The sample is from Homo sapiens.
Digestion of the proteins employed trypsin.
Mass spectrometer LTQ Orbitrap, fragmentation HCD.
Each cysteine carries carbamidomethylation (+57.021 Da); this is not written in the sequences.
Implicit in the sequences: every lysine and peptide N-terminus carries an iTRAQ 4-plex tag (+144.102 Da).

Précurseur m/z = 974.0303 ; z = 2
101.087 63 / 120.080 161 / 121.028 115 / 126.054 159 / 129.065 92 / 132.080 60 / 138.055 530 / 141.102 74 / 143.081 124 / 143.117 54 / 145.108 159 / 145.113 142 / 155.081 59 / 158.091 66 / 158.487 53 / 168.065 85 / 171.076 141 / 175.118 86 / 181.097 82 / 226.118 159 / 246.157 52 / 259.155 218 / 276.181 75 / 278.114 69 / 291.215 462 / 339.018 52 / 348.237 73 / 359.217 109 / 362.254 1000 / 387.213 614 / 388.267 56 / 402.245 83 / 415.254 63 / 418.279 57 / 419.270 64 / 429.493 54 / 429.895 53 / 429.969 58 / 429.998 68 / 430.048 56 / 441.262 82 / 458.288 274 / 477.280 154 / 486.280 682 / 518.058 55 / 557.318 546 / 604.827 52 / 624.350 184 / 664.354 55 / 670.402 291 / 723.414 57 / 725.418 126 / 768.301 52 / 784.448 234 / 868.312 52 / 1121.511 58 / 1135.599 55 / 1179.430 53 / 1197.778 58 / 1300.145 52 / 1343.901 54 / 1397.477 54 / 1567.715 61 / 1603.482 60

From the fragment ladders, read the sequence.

Taking the precursor at m/z 974.0303 with its charge of 2+, we get a neutral mass of 1946.046 Da.

For the y series, read from the C-terminus and start from water plus a proton (19.018):
y1 291.215: +272.197 = K(+144.10)
y2 362.254: +71.039 = A
y3 477.280: +115.026 = D
y4 624.350: +147.070 = F
y5 723.414: +99.064 = V
End of the y ladder to MH+: 1223.64 = unidentified residues

b ladder from the N-terminus, baseline proton = 1.007:
b1 259.155: +258.148 = N with the terminal +144.10
b2 387.213: +128.058 = Q
b3 486.280: +99.067 = V
b4 557.318: +71.038 = A
b5 670.402: +113.084 = L/I
b6 784.448: +114.046 = N

Joining the ladders at b 784.448 and y 723.414: 440.20 = unidentified residues

These singly charged ions give only part of the sequence: NQVALN<gap 440.20>VFDAK. Leu and Ile weigh the same, so both are written L.

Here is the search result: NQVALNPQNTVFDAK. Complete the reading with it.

440.20 = PQNT (calculated 440.202)
The peptide's calculated mass is 1946.047 Da.

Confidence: 99%
Assigned peaks: Imm-F 120.080 | int. PQ 226.118 | b1+ 259.155 | y1+ 291.215 | a2+ 359.217 | y2+ 362.254 | b2+ 387.213 | a3+ 458.288 | y3+ 477.280 | b3+ 486.280 | b4+ 557.318 | y4+ 624.350 | b5+ 670.402 | y5+ 723.414 | b6+ 784.448